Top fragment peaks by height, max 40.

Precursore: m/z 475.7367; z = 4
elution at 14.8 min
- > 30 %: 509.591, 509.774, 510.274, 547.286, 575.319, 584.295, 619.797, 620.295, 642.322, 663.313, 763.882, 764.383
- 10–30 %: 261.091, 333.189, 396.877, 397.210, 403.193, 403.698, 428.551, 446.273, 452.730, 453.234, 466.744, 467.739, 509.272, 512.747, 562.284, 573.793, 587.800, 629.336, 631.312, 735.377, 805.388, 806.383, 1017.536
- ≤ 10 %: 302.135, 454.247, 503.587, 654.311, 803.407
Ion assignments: 261.091 -> b(2); 333.189 -> y(3); 428.551 -> y(11)+++; 446.273 -> y(4); 509.272 -> y(9)++; 509.591 -> y(14)+++; 547.286 -> y(15)+++; 573.793 -> y(10)++; 575.319 -> y(5); 642.322 -> y(11)++; 654.311 -> b(12)-H2O++; 663.313 -> b(12)++; 735.377 -> y(13)++; 763.882 -> y(14)++; 764.383 -> y(14)++ isotope; 1017.536 -> y(9)
Matches:
1. MELGSVHEGQEKEISAR (99%)
Mods: none
Monoisotopic mass: 1898.9156 Da
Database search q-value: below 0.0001
Source protein: Uncharacterized protein (MXAN_1359, Q1DCK7)
Residues: 135-151
Taxon: Myxococcus xanthus
Order taken from the database: M1-E2, S5-V6, G9-K12, S15-R17

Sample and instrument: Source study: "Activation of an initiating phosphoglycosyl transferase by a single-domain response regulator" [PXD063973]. The sample comes from Myxococcus xanthus DK 1622. Sample conditions: strain: DK1622 background; material: cells. The enzyme used for digestion was trypsin. The instrument was Orbitrap Exploris 480, and the fragmentation method was HCD.